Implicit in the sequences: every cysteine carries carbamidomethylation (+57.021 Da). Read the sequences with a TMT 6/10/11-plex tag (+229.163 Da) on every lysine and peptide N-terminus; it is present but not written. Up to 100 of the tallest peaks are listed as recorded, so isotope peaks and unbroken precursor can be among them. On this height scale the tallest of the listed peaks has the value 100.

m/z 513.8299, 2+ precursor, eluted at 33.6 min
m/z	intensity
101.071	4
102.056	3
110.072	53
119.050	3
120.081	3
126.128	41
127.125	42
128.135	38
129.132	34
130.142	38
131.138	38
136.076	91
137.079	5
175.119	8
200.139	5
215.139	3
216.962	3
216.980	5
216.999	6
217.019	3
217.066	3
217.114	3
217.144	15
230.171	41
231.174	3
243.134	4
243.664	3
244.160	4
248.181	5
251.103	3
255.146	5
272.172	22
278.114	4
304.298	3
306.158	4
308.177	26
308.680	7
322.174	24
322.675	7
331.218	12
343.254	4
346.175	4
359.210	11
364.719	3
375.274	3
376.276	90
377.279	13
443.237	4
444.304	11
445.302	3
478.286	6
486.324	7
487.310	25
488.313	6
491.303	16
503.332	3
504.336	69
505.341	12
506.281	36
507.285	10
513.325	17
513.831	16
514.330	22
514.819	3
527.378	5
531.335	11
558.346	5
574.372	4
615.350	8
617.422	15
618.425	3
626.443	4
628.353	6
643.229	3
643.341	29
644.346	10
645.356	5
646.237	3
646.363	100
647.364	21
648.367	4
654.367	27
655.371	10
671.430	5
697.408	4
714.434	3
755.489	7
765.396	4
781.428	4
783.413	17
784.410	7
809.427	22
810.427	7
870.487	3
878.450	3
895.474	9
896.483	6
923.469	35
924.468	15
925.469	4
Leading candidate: ILAVEPR, probable, 90%
Modified residues: only the fixed ones
Cleavages seen: 5 of 6
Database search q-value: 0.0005
Protein match: tRNA (guanine(26)-N(2))-dimethyltransferase (Trmt1, A0A140UHW6)
Residues: 521-527
Order not shown by the fragments: L2-A3
Ion assignments:
- 102.056: immonium E
- 126.128: reporter ion
- 127.125: reporter ion
- 128.135: reporter ion
- 129.132: reporter ion
- 130.142: reporter ion
- 131.138: reporter ion
- 175.119: y1
- 230.171: intact tag
- 231.174: intact tag M+1
- 255.146: y2-NH3
- 272.172: y2
- 343.254: b1
- 513.831: precursor++
- 527.378: b3
- 626.443: b4
- 755.489: b5

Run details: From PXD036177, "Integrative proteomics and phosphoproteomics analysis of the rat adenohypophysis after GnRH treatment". Material from Rattus norvegicus was analysed. Experimental condition: material: adenohypophysis; multiplexed conditions: negative control and GnRH (gonadorelin) treated. Cleaved with trypsin. For these measurements the instrument was Q Exactive HF and fragmentation was done by HCD.